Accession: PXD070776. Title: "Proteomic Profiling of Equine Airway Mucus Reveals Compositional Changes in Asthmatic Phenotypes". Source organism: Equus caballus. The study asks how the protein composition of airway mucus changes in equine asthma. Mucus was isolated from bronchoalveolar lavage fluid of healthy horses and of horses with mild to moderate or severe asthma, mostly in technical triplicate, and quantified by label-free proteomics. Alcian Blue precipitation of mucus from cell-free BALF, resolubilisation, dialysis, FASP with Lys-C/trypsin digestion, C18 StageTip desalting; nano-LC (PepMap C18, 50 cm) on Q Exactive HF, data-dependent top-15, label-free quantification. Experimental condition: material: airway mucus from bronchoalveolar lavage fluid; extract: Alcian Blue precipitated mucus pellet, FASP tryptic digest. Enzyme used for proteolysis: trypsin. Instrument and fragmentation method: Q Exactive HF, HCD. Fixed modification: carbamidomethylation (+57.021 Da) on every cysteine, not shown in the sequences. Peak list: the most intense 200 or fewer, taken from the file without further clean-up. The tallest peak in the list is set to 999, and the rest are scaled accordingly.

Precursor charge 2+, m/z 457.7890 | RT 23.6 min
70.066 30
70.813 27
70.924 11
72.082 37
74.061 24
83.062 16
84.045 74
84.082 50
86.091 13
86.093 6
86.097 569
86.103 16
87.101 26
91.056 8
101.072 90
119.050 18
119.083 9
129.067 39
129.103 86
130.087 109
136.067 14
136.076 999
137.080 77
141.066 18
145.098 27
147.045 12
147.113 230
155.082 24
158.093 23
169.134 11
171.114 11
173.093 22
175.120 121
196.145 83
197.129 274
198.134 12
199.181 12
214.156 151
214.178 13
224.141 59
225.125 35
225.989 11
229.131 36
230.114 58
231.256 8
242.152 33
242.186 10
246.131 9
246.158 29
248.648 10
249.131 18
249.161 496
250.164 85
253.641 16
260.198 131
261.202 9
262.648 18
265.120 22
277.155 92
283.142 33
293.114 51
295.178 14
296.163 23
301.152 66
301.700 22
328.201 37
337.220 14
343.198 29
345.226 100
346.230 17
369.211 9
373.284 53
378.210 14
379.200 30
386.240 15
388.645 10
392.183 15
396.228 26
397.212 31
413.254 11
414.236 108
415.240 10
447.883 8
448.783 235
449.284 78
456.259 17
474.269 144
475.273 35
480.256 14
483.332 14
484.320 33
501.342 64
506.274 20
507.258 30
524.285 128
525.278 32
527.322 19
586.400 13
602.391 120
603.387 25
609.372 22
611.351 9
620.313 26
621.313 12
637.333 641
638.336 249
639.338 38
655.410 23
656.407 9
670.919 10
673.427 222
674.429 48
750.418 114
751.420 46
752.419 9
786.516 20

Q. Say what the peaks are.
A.
mz,ion
74.061,immonium T
84.045,immonium Q-17
84.082,immonium K-17
86.097,immonium L/I
87.101,immonium L/I iso1
101.072,a1
129.103,y1-18
130.087,y1-17
147.113,y1
214.156,a2
224.141,b2-18
225.125,b2-17
242.152,b2
242.186,y2-18
260.198,y2
261.202,y2 iso1
283.142,internal ATQ-18
295.178,b3-18
296.163,b3-17
301.152,internal ATQ
301.700,y5^2
337.220,y6^2
343.198,internal TQI
373.284,y3
386.240,a4
396.228,b4-18
397.212,b4-17
414.236,b4
415.240,b4 iso1
448.783,parent-18^2
449.284,parent-18^2 iso1
483.332,y4-18
484.320,y4-17
501.342,y4
524.285,b5-18
602.391,y5
655.410,y6-18
673.427,y6
674.429,y6 iso1
786.516,y7

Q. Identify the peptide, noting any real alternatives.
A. QLATQIIK [0.90] / QIATQLLK [0.05]
These differ only by I and L, which have the same mass.

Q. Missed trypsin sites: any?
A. No missed sites.